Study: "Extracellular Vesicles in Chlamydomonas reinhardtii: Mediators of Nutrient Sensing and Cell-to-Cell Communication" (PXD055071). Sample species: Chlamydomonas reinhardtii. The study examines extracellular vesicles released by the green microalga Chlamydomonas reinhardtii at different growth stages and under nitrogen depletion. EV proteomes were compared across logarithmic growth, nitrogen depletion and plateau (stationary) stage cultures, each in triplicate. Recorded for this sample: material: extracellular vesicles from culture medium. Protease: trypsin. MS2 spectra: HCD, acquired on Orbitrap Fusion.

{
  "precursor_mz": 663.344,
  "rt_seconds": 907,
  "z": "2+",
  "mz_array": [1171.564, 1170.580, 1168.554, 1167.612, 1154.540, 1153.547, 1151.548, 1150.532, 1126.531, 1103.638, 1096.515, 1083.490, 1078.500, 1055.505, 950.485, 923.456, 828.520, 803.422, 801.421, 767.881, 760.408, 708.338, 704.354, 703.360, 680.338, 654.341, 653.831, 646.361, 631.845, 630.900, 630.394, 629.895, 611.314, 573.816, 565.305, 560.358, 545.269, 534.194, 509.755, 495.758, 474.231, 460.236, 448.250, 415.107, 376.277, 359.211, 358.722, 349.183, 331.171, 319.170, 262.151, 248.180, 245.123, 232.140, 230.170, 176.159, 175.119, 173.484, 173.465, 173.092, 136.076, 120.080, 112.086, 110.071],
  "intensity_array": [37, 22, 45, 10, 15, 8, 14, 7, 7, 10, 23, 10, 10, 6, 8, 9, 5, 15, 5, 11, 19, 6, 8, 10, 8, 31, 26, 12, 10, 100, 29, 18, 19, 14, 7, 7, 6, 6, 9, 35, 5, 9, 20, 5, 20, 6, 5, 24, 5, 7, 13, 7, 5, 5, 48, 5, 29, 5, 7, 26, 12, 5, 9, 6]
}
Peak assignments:
y(1) +R 175.119
y(2) +G 232.140
b(4) 704.354
b(5) +V 803.422
b(6) +F 950.485
b(9) +SGG 1151.548
precursor-H2O^2 654.341
imm. R-NH3 112.086
imm. F 120.080
cleaved tag 230.170
Call: (+229.16)-W(+31.99)GQAVFSGGR (outside chance)
Observed mass: 1324.673 Da